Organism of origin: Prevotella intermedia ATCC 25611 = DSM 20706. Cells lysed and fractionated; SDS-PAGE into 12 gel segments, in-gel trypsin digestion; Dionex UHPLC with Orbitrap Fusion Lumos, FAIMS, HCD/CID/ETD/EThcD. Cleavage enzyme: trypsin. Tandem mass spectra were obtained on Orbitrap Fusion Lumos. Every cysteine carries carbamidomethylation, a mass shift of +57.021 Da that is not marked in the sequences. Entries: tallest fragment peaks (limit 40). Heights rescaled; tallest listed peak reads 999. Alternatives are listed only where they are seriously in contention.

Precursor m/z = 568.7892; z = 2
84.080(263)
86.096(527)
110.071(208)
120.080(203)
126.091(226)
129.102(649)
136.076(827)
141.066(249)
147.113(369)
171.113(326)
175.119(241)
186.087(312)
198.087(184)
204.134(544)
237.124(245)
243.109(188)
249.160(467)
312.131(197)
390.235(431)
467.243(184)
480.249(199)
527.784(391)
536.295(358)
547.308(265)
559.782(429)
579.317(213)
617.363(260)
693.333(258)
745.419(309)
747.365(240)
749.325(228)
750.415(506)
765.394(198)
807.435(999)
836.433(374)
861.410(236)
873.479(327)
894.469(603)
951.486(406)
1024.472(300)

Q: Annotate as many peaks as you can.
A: 84.08 (imm. K-17); 120.08 (imm. F); 129.10 (y1-18); 147.11 (y1); 186.09 (b3); 204.13 (y2); 243.11 (b4); 312.13 (b5-18); 390.24 (y4); 467.24 (y11-18^2); 559.78 (prec-18^2); 750.42 (y8); 807.44 (y9); 894.47 (y10); 951.49 (y11)

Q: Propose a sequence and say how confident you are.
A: {"GGAGSGGGVFSVGK": 0.99}

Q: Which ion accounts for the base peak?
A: m/z 807.435 represents y9, namely the last 9 residues (GGGVFSVGK), charge 1+.